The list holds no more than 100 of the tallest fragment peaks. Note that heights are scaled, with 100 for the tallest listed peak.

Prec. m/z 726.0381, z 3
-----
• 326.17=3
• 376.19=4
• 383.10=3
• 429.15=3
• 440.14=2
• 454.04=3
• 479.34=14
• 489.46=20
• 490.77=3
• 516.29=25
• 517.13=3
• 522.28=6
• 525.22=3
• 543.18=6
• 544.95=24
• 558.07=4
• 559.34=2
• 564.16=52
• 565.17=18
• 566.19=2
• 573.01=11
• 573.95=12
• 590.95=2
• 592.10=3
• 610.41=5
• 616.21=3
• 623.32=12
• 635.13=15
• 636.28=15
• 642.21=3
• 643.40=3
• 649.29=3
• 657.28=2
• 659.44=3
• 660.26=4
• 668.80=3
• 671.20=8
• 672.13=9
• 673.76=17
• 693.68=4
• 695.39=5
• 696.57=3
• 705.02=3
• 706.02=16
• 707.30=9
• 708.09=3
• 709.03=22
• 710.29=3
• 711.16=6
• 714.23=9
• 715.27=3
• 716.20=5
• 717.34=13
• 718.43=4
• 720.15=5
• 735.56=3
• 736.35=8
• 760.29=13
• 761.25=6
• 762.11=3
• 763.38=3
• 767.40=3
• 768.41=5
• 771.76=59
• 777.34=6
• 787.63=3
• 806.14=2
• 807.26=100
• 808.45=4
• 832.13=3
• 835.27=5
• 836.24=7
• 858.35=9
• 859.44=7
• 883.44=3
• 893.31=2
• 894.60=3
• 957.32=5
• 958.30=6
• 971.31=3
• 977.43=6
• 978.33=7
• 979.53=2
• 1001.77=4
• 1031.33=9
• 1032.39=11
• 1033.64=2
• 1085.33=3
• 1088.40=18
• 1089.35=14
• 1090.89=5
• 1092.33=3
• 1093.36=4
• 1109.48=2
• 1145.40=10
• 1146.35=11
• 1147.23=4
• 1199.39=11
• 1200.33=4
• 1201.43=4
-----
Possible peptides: {"(tmt)-QANVSEVMGPVEAAPEYR": "99%"}
Modified residues: a TMT 6/10/11-plex tag on the N-terminus
Calculated mass: 2175.0833 Da
Error: +4.2 ppm
Backbone bonds with an ion: 9 of 17
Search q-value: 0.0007
Source protein: U4/U6 small nuclear ribonucleoprotein Prp31 (Prpf31, Q8CCF0)
Position in protein: 74-91
Species: Mus musculus
Precursor neutral mass: 2175.092 Da
Residues the ladder does not order: Q1-A2, S5-E6, M8-G9, P10-V11, E12-A13, P15-R18
Annotation:
807.26,b14 2+
771.76,b13 2+
564.16,y4
516.29,y9 2+
565.17,y4 isotope
1088.40,y10 or b8
635.13,y5
479.34,b7 2+
573.01,b9 2+
1145.40,b9
858.35,b6
1031.33,y9
543.18,b3
835.27,y7
957.32,b7
642.21,b4
429.15,b2

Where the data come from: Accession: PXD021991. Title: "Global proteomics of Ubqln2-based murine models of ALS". The study covers Homo sapiens and Mus musculus. Sample conditions: material: hippocampus; tmt channels: Ubqln2 knockout and wild type littermates mixed; method: TMT10-plex SPS-MS3, Orbitrap Fusion; fraction: 9. The protein sample was treated with trypsin for digestion. Fragmentation used: CID. Fragment masses are of low resolution, good to about 0.5 m/z.